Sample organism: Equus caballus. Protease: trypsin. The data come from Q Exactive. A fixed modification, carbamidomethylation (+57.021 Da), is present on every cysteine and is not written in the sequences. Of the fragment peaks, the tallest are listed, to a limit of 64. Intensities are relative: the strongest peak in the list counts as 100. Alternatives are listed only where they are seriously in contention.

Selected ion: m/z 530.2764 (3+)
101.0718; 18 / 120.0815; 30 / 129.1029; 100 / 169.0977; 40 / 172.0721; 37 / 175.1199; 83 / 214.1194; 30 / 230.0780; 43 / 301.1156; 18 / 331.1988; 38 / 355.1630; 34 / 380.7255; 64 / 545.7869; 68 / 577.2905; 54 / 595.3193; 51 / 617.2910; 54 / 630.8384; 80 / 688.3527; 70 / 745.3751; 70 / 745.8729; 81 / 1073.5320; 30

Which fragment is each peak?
{"175.12": "y1 +R", "380.73": "y6²⁺", "545.79": "y9²⁺ +TND", "595.32": "y10²⁺ +V", "630.84": "y11²⁺ +A", "688.35": "y12²⁺ +D", "745.38": "y13²⁺ +N", "214.12": "b2 +VN", "1073.53": "y9-NH3", "230.08": "int ND", "301.12": "int NDA", "101.07": "Imm-Q", "745.87": "y13²⁺+i"}

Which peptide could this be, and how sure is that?
VNDAVTNDRVQTTR (near certain, 99%)

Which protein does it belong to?
Ig-like domain-containing protein (A0A9L0RUW3), residues 58 to 71 (not unique: other genes encoding it, 1).

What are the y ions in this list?
y1, y6, y9, y10, y11, y12 and y13.

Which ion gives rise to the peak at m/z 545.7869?
mz=545.7869; ion=y9²⁺; description=the last 9 residues (TNDRVQTTR), charge 2+

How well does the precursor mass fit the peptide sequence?
The deviation from the calculated m/z of 530.2728 is +6.8 ppm.